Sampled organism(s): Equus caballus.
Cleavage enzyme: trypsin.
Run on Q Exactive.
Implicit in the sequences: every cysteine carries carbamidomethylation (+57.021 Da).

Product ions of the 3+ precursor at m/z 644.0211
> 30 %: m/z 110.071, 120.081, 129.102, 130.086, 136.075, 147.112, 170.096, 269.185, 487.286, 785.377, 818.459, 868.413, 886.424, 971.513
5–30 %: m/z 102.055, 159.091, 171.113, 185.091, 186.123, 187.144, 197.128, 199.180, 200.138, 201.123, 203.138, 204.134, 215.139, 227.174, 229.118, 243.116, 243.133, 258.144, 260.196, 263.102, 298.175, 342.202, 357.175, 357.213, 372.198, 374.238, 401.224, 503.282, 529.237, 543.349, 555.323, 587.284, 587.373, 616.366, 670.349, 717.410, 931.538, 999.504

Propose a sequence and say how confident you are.
GRILDDDTIITTLENLK (confidence 0.99)

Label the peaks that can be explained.
147.112 y1; 260.196 y2; 374.238 y3; 503.282 y4; 616.366 y5; 717.410 y6; 818.459 y7; 931.538 y8; 555.323 b5; 670.349 b6; 785.377 b7; 886.424 b8; 999.504 b9; 129.102 y1-18; 130.086 y1-17; 357.213 y3-17; 401.224 y7-17^2; 868.413 b8-18; 971.513 a9; 342.202 ILD internal; 357.175 LEN internal; 102.055 Imm-E

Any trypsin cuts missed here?
n = 1; after R2.

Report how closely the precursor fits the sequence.
Calculated m/z 644.0212 implies an error of -0.2 ppm.

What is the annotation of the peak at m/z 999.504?
The m/z 999.504 peak is b9, meaning the first 9 residues (GRILDDDTI), charge 1+.